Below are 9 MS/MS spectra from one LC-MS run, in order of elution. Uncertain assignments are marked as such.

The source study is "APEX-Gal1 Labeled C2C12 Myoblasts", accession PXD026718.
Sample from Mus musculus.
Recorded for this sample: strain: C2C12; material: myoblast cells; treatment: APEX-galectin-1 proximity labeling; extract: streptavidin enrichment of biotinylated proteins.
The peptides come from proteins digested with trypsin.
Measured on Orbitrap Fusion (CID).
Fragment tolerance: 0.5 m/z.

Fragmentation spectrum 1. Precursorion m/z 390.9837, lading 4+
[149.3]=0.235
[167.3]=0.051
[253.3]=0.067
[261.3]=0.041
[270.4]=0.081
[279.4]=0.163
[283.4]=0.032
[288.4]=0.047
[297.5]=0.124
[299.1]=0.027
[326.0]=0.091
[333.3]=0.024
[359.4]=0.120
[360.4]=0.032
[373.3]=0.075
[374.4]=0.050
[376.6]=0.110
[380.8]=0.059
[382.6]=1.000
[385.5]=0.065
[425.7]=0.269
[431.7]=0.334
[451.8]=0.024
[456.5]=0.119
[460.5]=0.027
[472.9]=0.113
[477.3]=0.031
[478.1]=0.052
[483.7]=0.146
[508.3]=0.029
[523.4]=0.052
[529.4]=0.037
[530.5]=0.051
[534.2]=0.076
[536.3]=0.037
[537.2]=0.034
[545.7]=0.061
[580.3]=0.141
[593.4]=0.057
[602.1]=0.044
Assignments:
359.4,y3
529.4,y5
431.7,y11+++
602.1,b10++
382.6,b6-H2O++
270.4,b2 or y2-H2O
483.7,y8++ or y12+++
360.4,y3 isotope
Best hit: IRPQTWHLGIALR
ID confidence: 95%
Lower-ranked matches: none found
Mods: none
Elemental formula: C72H117N23O16
Calculated monoisotopic mass: 1559.9049 Da
Order taken from the database: I1-R2, P3-L8, G9-I10, A11-R13

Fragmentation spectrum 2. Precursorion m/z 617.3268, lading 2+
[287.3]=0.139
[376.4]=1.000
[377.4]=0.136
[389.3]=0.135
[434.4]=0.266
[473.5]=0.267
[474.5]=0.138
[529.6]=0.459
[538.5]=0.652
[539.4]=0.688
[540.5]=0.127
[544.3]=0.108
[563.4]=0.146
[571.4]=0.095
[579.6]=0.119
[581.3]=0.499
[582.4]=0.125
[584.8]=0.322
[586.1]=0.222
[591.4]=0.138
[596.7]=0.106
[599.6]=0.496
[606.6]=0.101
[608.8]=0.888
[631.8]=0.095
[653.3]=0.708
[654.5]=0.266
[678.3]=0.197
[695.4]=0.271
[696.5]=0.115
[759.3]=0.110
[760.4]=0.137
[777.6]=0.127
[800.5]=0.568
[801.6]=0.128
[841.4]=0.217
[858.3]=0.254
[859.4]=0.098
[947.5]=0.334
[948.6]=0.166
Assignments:
376.4,y1
539.4,y2
653.3,y3
800.5,y4
947.5,y5
538.5,y6++
287.3,b3
434.4,b4
581.3,b5
695.4,b6
858.3,b7
563.4,b5-H2O
678.3,b6-NH3
841.4,b7-NH3
377.4,y1 isotope
540.5,y2 isotope
582.4,b5 isotope
654.5,y3 isotope
696.5,b6 isotope
801.6,y4 isotope
859.4,b7 isotope
948.6,y5 isotope
Best hit: SAQFFNYK(tmt)
ID confidence: 99%
Lower-ranked matches: none found
Mods: a TMT 6/10/11-plex tag on K8
Elemental formula: C56[13C]4H85N12[15N]O15
Calculated monoisotopic mass: 1232.6393 Da
Order taken from the database: S1-A2

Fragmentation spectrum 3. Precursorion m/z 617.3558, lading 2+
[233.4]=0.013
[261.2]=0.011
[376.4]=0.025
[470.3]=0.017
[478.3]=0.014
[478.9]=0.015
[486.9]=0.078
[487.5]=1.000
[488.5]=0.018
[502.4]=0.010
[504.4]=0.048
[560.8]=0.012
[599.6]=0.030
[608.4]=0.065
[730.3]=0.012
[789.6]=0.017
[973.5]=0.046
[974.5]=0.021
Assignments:
376.4,y1
504.4,y2
487.5,y7++
261.2,b2
502.4,b5
608.4,p-H2O++
Best hit: LFPSGLDQK(tmt)
ID confidence: 99%
Lower-ranked matches: none found
Mods: a TMT 6/10/11-plex tag on K9
Elemental formula: C54[13C]4H93N12[15N]O16
Calculated monoisotopic mass: 1232.6968 Da
Order taken from the database: L1-F2, P3-G5, L6-D7

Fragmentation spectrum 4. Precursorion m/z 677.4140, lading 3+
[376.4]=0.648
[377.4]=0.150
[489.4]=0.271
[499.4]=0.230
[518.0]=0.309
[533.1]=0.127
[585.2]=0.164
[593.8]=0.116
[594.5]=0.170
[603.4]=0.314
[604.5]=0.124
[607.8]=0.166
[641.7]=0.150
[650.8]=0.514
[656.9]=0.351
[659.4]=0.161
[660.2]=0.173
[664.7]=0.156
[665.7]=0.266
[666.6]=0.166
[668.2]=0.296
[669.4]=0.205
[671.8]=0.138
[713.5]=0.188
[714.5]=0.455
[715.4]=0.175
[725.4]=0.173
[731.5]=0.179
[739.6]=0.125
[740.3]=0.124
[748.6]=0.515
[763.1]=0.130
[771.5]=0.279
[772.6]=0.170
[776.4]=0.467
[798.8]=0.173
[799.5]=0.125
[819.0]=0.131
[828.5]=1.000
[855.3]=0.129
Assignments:
376.4,y1
489.4,y2
603.4,y3
731.5,y4
650.8,b10++
714.5,b11++
828.5,b13++
713.5,y4-H2O
771.5,b12++ or y12-H2O++
671.8,p-H2O+++
377.4,y1 isotope
604.5,y3 isotope
Best hit: IK(tmt)DLSTVEALQNLK(tmt)
ID confidence: 80%
Lower-ranked matches: none found

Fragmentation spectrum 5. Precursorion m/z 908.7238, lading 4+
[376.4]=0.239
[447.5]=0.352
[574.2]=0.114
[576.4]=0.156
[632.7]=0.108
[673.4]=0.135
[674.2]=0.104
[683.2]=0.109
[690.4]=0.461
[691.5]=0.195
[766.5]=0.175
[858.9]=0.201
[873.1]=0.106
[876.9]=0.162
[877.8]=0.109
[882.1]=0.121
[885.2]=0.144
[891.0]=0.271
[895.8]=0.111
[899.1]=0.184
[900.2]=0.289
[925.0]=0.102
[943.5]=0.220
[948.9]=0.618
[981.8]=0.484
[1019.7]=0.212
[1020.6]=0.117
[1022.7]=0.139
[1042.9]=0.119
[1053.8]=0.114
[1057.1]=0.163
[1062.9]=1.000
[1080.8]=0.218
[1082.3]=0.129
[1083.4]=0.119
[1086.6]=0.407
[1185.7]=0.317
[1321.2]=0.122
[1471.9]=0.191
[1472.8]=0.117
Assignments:
376.4,y1
447.5,y2
576.4,y3
690.4,y4
1022.7,b16++
948.9,b24+++
1471.9,b25++
1019.7,b26+++
1062.9,b27+++
673.4,y4-NH3
981.8,b25+++ or y23+++
1086.6,b28+++ or y8-H2O
691.5,y4 isotope
Best hit: YLIVVTDGHPLEGYK(tmt)EPC(cam)GGLEDAVNEAK(tmt)
ID confidence: 90%
Lower-ranked matches: none found
Mods: a TMT 6/10/11-plex tag on K15, carbamidomethylation on C18 and a TMT 6/10/11-plex tag on K29
Elemental formula: C156[13C]8H257N37[15N]2O51S
Calculated monoisotopic mass: 3630.8645 Da
Order taken from the database: Y1-E16, P17-A24

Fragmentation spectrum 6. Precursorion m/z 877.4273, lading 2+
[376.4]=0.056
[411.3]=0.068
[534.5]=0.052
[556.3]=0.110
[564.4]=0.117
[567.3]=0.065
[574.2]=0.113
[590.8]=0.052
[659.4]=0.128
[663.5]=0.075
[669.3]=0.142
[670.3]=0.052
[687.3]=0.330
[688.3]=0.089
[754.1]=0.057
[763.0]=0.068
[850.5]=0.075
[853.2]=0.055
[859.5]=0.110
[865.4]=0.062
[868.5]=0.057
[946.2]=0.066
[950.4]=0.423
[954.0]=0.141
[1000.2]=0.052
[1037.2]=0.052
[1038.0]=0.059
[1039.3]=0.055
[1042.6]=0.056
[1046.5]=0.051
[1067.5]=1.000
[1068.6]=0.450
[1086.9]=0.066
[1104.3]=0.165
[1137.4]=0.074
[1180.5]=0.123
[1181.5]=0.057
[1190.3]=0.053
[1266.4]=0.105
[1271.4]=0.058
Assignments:
376.4,y1
564.4,y3
663.5,y4
1067.5,y7
534.5,y7++
590.8,y8++
754.1,y10++
411.3,b3
574.2,b4
687.3,b5
556.3,b4-H2O
669.3,b5-H2O
659.4,a5
868.5,p-H2O++
688.3,b5 isotope
1068.6,y7 isotope
Best hit: SC(cam)YYLPC(cam)FVTSK(tmt)
ID confidence: 99%
Lower-ranked matches: none found
Mods: carbamidomethylation on C2, carbamidomethylation on C7 and a TMT 6/10/11-plex tag on K12
Elemental formula: C77[13C]4H121N16[15N]O22S2
Calculated monoisotopic mass: 1752.8418 Da
Order taken from the database: S1-C2, P6-F8, T10-S11

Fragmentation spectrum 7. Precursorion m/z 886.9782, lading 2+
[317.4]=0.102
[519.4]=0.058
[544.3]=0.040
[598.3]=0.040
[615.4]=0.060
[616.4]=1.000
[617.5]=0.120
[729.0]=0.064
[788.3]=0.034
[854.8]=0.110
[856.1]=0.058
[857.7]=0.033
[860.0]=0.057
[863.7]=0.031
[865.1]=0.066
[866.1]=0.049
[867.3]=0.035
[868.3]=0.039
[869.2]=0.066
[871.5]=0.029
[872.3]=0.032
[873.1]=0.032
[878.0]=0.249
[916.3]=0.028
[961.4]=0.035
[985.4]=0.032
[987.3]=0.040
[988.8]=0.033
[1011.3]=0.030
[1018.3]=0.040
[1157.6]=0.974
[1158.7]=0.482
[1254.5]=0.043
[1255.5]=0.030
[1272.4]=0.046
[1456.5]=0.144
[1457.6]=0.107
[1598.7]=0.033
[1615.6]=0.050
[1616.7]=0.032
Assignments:
788.3,y6
916.3,y7
987.3,y8
1157.6,y10
1272.4,y11
1456.5,y13
729.0,y13++
317.4,b1
616.4,b4
985.4,b8
1598.7,b13
1254.5,y11-H2O
598.3,b4-H2O
878.0,p-H2O++
617.5,b4 isotope
1158.7,y10 isotope
1457.6,y13 isotope
Best hit: (tmt)-SPSN(deam)GLAQTLNWVR
ID confidence: 98%
Lower-ranked matches: none found
Mods: a TMT 6/10/11-plex tag on the N-terminus and deamidation on N4
Elemental formula: C75[13C]4H126N21[15N]O24
Calculated monoisotopic mass: 1771.9420 Da
Order taken from the database: P2-S3, G5-L6, T9-V13

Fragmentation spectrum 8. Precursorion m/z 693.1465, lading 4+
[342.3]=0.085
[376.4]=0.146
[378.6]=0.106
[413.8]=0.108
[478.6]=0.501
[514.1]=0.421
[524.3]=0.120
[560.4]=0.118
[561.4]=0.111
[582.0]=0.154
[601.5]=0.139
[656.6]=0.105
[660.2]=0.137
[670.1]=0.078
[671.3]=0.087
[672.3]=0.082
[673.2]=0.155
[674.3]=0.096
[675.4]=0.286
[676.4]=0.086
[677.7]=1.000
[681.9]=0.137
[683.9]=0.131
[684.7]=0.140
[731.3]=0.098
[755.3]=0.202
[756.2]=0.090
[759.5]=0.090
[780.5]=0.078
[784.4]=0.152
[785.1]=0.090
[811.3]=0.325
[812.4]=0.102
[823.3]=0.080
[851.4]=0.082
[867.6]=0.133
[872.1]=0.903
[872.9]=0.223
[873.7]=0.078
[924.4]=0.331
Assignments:
660.2,y5
601.5,y10++
823.3,y12++
872.1,y13++
582.0,y13+++
656.6,b4
755.3,b5
478.6,b7++
514.1,b8++
784.4,b11++
756.2,b5 isotope
Best hit: (tmt)-AELLVAEAPSK(tmt)PIMVTVEEQR with an M+1 precursor
ID confidence: 85%
Lower-ranked matches: none found
Mods: a TMT 6/10/11-plex tag on the N-terminus and a TMT 6/10/11-plex tag on K11
Elemental formula: C117[13C]8H212N28[15N]2O37S
Calculated monoisotopic mass: 2767.5559 Da
Order taken from the database: A1-L4, A6-E7, S10-K11, P12-T16, V17-R21

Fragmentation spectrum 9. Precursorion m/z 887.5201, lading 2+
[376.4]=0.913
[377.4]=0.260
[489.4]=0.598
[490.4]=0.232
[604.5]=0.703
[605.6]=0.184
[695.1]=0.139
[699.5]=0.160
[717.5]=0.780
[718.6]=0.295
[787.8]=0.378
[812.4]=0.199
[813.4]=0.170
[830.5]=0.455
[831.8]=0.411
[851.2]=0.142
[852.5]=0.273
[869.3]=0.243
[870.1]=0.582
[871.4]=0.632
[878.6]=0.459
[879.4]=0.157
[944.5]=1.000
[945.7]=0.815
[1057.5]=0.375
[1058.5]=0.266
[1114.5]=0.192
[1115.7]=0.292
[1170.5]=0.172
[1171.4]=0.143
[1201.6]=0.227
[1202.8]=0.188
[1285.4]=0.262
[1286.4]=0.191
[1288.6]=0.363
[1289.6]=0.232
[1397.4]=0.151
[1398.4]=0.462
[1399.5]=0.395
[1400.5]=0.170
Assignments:
376.4,y1
489.4,y2
604.5,y3
717.5,y4
944.5,y7
1114.5,y9
1201.6,y10
1288.6,y11
787.8,y13++
1170.5,b12
812.4,b8-H2O
699.5,y4-H2O or b7-H2O
830.5,y5 or b8
1057.5,y8 or b11
878.6,p-H2O++
377.4,y1 isotope
490.4,y2 isotope
605.6,y3 isotope
718.6,y4 isotope
1171.4,b12 isotope
1202.8,y10 isotope
1289.6,y11 isotope
Best hit: LSWVSSGLGGLLDLK(tmt)
ID confidence: 99%
Lower-ranked matches: none found
Mods: a TMT 6/10/11-plex tag on K15
Elemental formula: C79[13C]4H137N18[15N]O23
Calculated monoisotopic mass: 1773.0239 Da
Order taken from the database: L1-S2, W3-V4, G7-L8, G9-L11